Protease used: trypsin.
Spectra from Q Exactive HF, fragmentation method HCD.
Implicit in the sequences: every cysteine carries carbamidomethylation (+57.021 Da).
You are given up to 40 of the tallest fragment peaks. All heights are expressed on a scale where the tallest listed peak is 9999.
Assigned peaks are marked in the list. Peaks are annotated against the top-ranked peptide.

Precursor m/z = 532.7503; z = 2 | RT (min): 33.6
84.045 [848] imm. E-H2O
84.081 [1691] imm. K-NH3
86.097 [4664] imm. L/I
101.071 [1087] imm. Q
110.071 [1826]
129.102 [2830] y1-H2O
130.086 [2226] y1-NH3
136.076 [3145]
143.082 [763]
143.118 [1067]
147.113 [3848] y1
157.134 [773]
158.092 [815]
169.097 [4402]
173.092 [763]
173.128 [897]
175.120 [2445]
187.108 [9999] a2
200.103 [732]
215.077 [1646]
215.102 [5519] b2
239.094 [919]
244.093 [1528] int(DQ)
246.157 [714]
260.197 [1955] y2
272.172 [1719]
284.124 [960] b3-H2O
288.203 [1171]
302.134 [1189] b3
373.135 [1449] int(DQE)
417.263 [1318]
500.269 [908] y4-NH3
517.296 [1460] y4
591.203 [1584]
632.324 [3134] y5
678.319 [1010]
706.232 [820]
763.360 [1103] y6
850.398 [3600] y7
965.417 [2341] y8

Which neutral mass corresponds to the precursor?
Mass (neutral) 1063.486 Da, computed as (m/z − 1.00728) × 2.

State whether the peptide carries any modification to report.
No modifications to list.

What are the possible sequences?
VDSMDQEIK - very high, 99%

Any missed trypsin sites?
No site was missed.

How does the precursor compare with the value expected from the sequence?
The mass error is +0.4 ppm, as the calculated m/z is 532.7501.